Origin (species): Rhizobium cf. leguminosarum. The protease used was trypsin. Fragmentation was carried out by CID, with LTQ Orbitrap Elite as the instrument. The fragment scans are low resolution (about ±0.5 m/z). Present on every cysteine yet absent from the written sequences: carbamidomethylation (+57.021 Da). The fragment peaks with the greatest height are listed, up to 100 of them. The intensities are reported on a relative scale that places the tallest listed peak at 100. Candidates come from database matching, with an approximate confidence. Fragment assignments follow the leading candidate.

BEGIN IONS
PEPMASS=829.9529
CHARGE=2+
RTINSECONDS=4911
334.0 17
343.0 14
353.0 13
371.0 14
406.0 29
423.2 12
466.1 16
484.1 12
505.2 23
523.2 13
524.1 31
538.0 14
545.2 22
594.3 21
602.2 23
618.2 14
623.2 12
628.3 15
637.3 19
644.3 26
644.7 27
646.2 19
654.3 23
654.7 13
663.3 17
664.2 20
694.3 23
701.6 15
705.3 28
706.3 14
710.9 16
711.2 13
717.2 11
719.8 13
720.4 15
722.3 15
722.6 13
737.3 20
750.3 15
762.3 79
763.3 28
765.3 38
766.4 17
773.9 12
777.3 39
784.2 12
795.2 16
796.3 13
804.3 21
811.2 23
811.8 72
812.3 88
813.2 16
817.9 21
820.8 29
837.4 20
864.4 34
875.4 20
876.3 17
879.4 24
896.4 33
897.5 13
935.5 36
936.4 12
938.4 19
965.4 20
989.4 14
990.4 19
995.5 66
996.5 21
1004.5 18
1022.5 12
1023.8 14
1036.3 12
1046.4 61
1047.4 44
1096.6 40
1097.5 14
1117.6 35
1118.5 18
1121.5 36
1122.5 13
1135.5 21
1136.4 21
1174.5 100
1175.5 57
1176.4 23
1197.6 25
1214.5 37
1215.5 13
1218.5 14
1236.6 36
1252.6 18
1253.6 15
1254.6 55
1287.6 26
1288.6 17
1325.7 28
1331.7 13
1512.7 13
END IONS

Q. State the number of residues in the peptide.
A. Residue count: 16.

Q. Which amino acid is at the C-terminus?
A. K = lysine.

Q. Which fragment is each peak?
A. 423.2 y3 +LYK | 524.1 y4 +T | 637.3 y5 +L | 837.4 y7 +SI | 938.4 y8 +T | 995.5 y9 +G | 1096.6 y10 +T | 1197.6 y11 +T | 1254.6 y12 +G | 1325.7 y13 +A | 334.0 b3 +GYL | 664.2 b7 | 1022.5 b11 | 1135.5 b12 +L | 1236.6 b13 +T | 1512.7 b15 +LY | 545.2 b6-18 | 646.2 b7-18 | 804.3 b9-18 | 1004.5 b11-18 | 1117.6 b12-18 | 1218.5 b13-18 | 1331.7 b14-18 | 820.8 parent-18^2+ | 996.5 y9 isotope | 1097.5 y10 isotope | 1118.5 b12-18 isotope

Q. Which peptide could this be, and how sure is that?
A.
* GYLAGTTGTSILTLYK, very strong, 99%

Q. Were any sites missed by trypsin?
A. No missed sites.